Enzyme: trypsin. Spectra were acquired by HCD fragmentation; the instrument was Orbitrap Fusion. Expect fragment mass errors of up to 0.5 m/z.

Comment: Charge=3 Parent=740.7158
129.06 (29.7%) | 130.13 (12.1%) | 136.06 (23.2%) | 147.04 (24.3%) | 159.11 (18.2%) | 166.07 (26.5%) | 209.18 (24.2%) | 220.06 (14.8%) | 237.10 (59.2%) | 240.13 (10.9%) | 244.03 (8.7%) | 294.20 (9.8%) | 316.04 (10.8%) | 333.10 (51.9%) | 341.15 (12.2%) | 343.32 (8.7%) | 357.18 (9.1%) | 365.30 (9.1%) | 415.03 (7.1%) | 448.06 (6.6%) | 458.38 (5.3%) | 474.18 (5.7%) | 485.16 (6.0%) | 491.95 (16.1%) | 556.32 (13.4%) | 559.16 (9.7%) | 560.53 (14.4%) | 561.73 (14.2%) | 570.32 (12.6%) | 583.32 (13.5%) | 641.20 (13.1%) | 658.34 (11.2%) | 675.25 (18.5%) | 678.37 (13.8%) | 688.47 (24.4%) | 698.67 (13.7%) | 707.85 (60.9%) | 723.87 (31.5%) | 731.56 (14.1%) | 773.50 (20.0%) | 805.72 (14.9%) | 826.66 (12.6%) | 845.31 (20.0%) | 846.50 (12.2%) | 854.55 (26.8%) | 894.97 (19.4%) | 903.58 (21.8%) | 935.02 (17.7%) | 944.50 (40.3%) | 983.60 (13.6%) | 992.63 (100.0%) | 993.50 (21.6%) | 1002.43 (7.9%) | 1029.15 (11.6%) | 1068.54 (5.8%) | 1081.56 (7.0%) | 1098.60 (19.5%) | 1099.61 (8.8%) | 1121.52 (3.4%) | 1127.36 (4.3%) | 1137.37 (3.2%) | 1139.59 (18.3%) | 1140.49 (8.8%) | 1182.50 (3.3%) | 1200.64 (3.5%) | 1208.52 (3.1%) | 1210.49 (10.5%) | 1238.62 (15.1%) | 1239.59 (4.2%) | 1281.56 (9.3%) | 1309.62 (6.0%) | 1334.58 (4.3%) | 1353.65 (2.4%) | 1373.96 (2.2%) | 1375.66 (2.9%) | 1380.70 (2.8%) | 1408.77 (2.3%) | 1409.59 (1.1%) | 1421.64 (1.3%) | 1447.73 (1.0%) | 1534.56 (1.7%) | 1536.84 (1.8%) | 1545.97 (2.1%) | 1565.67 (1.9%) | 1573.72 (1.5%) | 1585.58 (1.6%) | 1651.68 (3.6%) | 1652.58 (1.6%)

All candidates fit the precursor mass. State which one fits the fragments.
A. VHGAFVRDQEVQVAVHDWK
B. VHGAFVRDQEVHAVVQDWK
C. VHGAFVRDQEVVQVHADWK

Choose B, VHGAFVRDQEVHAVVQDWK.

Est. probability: 99%
Peak labels:
129.06 y1-18
147.04 y1
159.11 imm(W)
237.10 b2
294.20 b3
316.04 y2-17
333.10 y2
448.06 y3
485.16 y12^3
491.95 y8^2
559.16 y4-17
570.32 b10^2 or y14^3
658.34 y5-17
675.25 y5
688.47 b12^2
707.85 y18^3
723.87 b13^2
773.50 b14^2
805.72 y13^2
845.31 y7
846.50 y7 13C
944.50 b17^2
983.60 y17-18^2
992.63 y17^2
1081.56 y9
1121.52 b10-18
1139.59 b10
1140.49 b10 13C
1210.49 y10
1238.62 b11
1239.59 b11 13C
1375.66 b12